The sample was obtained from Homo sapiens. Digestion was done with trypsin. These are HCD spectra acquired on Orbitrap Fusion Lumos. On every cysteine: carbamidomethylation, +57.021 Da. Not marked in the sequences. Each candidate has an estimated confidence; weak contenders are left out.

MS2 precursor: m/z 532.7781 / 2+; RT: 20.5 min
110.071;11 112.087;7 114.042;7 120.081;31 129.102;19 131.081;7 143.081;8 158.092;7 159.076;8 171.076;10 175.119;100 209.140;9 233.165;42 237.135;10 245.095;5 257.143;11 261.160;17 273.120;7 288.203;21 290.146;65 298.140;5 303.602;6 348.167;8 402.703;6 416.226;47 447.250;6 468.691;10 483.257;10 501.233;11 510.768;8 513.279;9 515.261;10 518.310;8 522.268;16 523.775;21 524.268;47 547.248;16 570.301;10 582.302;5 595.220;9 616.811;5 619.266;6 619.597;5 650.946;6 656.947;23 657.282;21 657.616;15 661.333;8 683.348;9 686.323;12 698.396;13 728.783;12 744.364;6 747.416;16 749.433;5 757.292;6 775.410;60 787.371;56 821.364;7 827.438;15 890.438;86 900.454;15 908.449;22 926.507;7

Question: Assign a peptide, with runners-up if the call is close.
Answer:
- FLTRQEDR [strong, 90%]

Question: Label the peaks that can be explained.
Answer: 175.119 = y1, 290.146 = y2, 547.248 = y4, 402.703 = y6++, 261.160 = b2, 518.310 = b4, 775.410 = b6, 890.438 = b7, 158.092 = y1-NH3, 273.120 = y2-NH3, 686.323 = y5-NH3, 787.371 = y6-NH3, 900.454 = y7-NH3, 233.165 = a2, 747.416 = a6, 523.775 = p-H2O++, 524.268 = p-NH3++, 515.261 = int. TRQE, 112.087 = R-NH3 immonium, 120.081 = F immonium

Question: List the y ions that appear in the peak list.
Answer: y1, y2, y4 and y6.

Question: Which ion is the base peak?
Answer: m/z 175.119 is assigned as y1, that is, the last residue (R), charge 1+.

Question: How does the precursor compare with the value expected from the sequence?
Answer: Calculation gives m/z 532.7778, hence an error of +0.6 ppm.